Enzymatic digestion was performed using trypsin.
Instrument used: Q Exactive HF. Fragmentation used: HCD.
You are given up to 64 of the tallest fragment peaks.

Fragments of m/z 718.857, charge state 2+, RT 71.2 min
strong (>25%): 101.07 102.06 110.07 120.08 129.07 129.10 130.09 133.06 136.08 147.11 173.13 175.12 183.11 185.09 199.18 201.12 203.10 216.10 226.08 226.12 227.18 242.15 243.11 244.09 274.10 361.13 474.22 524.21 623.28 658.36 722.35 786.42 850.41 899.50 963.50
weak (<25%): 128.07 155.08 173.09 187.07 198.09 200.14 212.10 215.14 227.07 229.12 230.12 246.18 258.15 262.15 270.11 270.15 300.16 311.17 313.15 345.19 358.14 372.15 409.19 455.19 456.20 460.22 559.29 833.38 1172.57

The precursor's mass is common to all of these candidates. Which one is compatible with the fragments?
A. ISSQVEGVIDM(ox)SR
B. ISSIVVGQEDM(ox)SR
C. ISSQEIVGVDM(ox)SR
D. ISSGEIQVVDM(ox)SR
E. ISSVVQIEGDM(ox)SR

The answer is ISSGEIQVVDM(ox)SR, option D. b and y ions matched to peaks: 5 for A, 5 for B, 6 for C, 10 for D and 5 for E.

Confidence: 99%
Peak assignments: 101.07: imm(Q), 175.12: y1, 963.50: y8, 201.12: b2, 850.41: y7, 623.28: y5, 722.35: y6, 786.42: y7-CH4SO, 274.10: int SGE, 102.06: imm(E), 183.11: b2-H2O, 173.13: a2, 361.13: int SSGE, 474.22: b5, 524.21: y4, 899.50: y8-CH4SO, 409.19: y3, 559.29: y5-CH4SO, 833.38: y7-NH3, 270.15: b3-H2O, 262.15: y2, 345.19: y3-CH4SO, 300.16: int GEI, 460.22: y4-CH4SO